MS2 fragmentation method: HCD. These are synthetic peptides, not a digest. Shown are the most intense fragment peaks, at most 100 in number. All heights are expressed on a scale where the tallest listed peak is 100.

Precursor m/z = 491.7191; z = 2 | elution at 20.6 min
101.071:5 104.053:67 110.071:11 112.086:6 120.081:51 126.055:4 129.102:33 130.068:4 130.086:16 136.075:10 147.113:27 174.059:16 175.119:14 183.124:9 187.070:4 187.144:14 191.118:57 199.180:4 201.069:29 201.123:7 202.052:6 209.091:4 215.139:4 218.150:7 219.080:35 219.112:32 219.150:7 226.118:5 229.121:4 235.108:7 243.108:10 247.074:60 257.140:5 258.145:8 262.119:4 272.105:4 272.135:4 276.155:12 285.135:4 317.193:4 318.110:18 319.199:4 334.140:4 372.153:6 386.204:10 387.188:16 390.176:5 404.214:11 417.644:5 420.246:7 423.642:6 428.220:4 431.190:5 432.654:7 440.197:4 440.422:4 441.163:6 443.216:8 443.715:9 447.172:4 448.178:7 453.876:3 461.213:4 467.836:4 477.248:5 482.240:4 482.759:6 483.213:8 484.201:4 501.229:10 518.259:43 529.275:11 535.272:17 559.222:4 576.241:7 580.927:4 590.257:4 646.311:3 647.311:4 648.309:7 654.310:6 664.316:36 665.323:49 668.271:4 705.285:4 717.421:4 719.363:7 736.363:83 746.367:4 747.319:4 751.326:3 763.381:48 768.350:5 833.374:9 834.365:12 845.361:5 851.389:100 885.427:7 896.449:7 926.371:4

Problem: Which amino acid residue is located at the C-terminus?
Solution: Lysine, symbol K.

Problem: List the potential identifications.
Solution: MDAFNQEK (confidence 0.99)

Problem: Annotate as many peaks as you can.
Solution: 101.071: Q immonium | 104.053: M immonium | 120.081: F immonium | 129.102: y1-18 | 130.086: y1-17 | 147.113: y1 | 187.070: int(DA) | 191.118: int(AF-28) | 219.080: a2 | 219.112: int(AF) | 243.108: int(NQ) | 247.074: b2 | 258.145: y2-18 | 262.119: int(FN) | 276.155: y2 | 318.110: b3 | 334.140: int(DAF) | 372.153: int(NQE) | 386.204: y3-18 | 387.188: y3-17 | 390.176: int(FNQ) | 404.214: y3 | 447.172: b4-18 | 461.213: int(AFNQ) | 501.229: y4-17 | 518.259: y4 | 647.311: y5-18 | 665.323: y5 | 736.363: y6 | 833.374: y7-18 | 834.365: y7-17 | 851.389: y7

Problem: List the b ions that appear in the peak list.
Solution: b2 and b3.

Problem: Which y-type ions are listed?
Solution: y1, y2, y3, y4, y5, y6 and y7.

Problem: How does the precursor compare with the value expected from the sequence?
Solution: The calculated m/z comes out at 491.7186, for an error of +1.1 ppm.